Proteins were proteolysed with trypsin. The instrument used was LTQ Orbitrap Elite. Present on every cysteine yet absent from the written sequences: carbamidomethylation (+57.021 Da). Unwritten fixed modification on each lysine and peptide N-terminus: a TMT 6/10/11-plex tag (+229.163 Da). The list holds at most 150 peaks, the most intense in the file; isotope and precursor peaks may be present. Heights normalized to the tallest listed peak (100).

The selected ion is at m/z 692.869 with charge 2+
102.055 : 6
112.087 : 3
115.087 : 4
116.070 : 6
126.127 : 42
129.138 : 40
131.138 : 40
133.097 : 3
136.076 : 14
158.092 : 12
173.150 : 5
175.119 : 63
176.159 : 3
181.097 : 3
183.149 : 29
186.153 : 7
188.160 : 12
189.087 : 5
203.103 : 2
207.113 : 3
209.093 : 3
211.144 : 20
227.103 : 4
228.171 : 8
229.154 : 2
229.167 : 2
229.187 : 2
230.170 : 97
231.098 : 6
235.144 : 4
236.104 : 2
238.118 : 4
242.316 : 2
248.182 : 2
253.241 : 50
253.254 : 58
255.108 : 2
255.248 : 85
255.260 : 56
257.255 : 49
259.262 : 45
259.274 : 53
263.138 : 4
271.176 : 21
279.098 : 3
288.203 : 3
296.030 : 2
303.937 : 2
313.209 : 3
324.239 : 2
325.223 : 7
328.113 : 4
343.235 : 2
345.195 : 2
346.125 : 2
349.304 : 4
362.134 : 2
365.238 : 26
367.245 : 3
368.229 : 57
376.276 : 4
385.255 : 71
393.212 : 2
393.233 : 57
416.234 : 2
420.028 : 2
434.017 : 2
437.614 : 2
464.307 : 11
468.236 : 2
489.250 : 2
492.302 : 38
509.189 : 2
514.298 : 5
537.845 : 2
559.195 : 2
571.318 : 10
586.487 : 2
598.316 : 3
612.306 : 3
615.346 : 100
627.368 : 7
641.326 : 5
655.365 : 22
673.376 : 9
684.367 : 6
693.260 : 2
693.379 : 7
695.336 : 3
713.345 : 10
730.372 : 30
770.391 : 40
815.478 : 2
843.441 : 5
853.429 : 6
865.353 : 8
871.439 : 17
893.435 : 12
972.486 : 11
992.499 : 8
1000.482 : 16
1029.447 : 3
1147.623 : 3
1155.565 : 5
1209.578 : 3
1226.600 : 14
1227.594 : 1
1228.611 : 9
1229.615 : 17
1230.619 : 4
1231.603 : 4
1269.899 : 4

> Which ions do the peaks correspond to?
175.119 (y1) | 288.203 (y2) | 385.255 (y3) | 514.298 (y4) | 615.346 (y5) | 730.372 (y6) | 893.435 (y7) | 992.499 (y8) | 393.233 (b1) | 492.302 (b2) | 655.365 (b3) | 770.391 (b4) | 871.439 (b5) | 1000.482 (b6) | 158.092 (y1-NH3) | 271.176 (y2-NH3) | 367.245 (y3-H2O) | 368.229 (y3-NH3) | 598.316 (y5-NH3) | 713.345 (y6-NH3) | 853.429 (b5-H2O) | 365.238 (a1) | 464.307 (a2) | 627.368 (a3) | 843.441 (a5) | 972.486 (a6) | 183.149 (internal-PL-CO) | 203.103 (internal-TE-CO) | 209.093 (internal-EP-H2O) | 211.144 (internal-PL) | 227.103 (internal-EP) | 231.098 (internal-TE) | 235.144 (internal-VY-CO) | 263.138 (internal-VY) | 279.098 (internal-YN[Deamidated]) | 328.113 (internal-N[Deamidated]TE-H2O) | 346.125 (internal-N[Deamidated]TE) | 509.189 (internal-YN[Deamidated]TE) | 102.055 (imm E) | 112.087 (imm R-NH3) | 136.076 (imm Y) | 230.170 (intact tag) | 126.127 (reporter ion) | 129.138 (reporter ion) | 131.138 (reporter ion)

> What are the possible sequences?
- YVYN[Deamidated]TEPLR, 0.99

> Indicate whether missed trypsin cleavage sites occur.
Missed cleavages: none.

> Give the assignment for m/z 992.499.
m/z 992.499 is assigned as y8, that is, the last 8 residues (VYNTEPLR), charge 1+.